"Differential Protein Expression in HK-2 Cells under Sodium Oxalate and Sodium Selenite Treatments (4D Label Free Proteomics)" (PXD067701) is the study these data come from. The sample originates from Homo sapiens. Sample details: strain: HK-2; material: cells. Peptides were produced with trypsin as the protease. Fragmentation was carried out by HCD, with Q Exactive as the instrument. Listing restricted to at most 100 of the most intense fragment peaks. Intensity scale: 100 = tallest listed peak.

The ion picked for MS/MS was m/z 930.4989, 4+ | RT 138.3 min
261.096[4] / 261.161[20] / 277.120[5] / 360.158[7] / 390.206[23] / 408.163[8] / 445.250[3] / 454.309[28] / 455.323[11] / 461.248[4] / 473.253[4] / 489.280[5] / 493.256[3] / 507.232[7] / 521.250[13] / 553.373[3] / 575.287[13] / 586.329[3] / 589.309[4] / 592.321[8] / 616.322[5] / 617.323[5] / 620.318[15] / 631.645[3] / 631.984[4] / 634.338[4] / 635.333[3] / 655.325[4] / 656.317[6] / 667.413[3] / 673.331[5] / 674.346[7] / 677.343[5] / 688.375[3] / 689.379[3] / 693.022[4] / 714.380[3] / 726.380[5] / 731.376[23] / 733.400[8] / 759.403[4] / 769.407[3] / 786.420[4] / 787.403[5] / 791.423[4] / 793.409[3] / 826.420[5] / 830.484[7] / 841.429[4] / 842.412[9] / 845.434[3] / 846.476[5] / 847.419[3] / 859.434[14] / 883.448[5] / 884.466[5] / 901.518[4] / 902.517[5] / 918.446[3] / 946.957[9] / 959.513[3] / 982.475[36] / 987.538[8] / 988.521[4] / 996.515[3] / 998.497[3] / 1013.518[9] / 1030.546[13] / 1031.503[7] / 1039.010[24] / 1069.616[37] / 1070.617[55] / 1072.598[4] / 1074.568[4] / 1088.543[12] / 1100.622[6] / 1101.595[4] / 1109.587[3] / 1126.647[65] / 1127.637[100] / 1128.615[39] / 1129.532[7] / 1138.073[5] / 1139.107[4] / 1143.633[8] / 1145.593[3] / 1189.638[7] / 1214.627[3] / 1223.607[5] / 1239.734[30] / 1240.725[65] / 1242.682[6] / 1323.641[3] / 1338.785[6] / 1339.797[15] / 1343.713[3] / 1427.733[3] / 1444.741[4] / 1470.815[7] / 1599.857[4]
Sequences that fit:
- LFLNEDDKPHNPMVNAGAIVVTSLIK(+43.01)QGVNNAEK (90%)
Mods: carbamylation on K26 | Mass error: +13.9 ppm | Protein match: Glutaminase kidney isoform, mitochondrial (GLS, O94925) | Organism: Homo sapiens | Observed mass: 3717.966 Da | Order not shown by the fragments: L1-F2, L3-E5, D7-N11, P12-A16, S23-L24, N30-K34
Peak labels: 261.161 -> b2+, 575.287 -> y5+, 617.323 -> b5+, 631.645 -> b17+++, 631.984 -> b17+++ iso1, 655.325 -> b18+++, 674.346 -> y6+, 693.022 -> b19+++, 714.380 -> y13-NH3++, 731.376 -> y7+, 841.429 -> y8-H2O+, 842.412 -> y8-NH3+, 859.434 -> y8+, 918.446 -> b16++, 946.957 -> b17++, 982.475 -> b18++, 996.515 -> y28+++, 1013.518 -> y9-NH3+, 1030.546 -> y9+, 1039.010 -> b19++, 1088.543 -> b20++, 1138.073 -> b21++, 1143.633 -> y10+, 1189.638 -> y23-H2O++, 1223.607 -> b23-NH3++, 1323.641 -> b11+, 1343.713 -> y12+, 1427.733 -> y13-NH3+